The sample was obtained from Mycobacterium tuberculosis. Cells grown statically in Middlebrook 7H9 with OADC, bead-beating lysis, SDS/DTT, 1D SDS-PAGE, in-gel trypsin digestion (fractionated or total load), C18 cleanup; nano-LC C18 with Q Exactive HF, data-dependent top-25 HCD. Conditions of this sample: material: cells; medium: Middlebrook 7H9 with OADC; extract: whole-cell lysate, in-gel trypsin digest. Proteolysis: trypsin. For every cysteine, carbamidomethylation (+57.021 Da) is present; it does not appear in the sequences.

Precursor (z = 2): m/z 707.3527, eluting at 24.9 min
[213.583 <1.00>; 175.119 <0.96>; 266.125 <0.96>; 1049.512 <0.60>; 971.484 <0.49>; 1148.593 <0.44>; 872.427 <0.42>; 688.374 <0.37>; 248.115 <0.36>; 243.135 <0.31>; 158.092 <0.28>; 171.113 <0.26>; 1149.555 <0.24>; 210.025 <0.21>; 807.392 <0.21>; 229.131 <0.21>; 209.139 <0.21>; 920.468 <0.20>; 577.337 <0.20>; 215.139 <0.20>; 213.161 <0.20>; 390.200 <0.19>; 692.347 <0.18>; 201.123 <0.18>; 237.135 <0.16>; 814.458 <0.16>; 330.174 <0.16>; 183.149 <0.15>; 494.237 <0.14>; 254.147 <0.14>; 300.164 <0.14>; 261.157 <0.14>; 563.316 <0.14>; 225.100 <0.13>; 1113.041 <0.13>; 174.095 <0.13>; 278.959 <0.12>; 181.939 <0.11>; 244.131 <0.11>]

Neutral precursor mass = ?
Mass (neutral) 1412.691 Da, computed as (m/z − 1.00728) × 2.

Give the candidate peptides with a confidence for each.
GAHVELDEVSTTR
How sure: confident, 99%

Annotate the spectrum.
158.092 → y1-NH3
175.119 → y1
209.139 → internal HV-CO
215.139 → internal EL-CO
237.135 → internal HV
243.135 → internal EL
248.115 → b3-H2O
266.125 → b3
494.237 → b5
563.316 → y5
807.392 → y7
920.468 → y8
1049.512 → y9

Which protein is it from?
Diacylglycerol kinase (dagK, P9WP29), residues 255 to 267.